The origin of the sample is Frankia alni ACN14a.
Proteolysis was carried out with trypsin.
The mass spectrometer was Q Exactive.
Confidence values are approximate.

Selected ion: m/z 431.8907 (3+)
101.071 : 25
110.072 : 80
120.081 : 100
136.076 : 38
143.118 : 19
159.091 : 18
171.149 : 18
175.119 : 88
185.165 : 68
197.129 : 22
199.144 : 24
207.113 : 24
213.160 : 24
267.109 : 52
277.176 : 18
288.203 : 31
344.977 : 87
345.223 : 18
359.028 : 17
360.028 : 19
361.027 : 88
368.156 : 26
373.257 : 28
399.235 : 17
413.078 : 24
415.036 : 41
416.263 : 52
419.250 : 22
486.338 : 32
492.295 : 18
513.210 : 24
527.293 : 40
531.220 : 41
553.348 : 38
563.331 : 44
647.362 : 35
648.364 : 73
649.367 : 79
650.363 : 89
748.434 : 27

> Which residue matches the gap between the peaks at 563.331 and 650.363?
Between the peaks lies a gap of 87.032, matching serine (S), for which the residue mass is 87.032.

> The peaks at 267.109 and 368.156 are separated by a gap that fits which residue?
It works out to 101.047, which fits threonine (T) (residue mass 101.048).

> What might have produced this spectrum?
1) HETYLSFQLR: 0.99

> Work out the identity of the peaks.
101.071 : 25 [imm. Q]
110.072 : 80 [imm. H]
120.081 : 100 [imm. F]
136.076 : 38 [imm. Y]
143.118 : 19 [?]
159.091 : 18 [?]
171.149 : 18 [?]
175.119 : 88 [y1]
185.165 : 68 [?]
197.129 : 22 [?]
199.144 : 24 [?]
207.113 : 24 [?]
213.160 : 24 [?]
267.109 : 52 [b2]
277.176 : 18 [?]
288.203 : 31 [y2]
344.977 : 87 [?]
345.223 : 18 [?]
359.028 : 17 [?]
360.028 : 19 [?]
361.027 : 88 [?]
368.156 : 26 [b3]
373.257 : 28 [?]
399.235 : 17 [y3-NH3]
413.078 : 24 [?]
415.036 : 41 [?]
416.263 : 52 [y3]
419.250 : 22 [?]
486.338 : 32 [?]
492.295 : 18 [?]
513.210 : 24 [b4-H2O]
527.293 : 40 [?]
531.220 : 41 [b4]
553.348 : 38 [?]
563.331 : 44 [y4]
647.362 : 35 [?]
648.364 : 73 [?]
649.367 : 79 [?]
650.363 : 89 [y5]
748.434 : 27 [?]

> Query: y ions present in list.
y1, y2, y3, y4 and y5.

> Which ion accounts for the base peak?
Identity of m/z 120.081: imm. F - the immonium ion of phenylalanine.

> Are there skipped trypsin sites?
None present.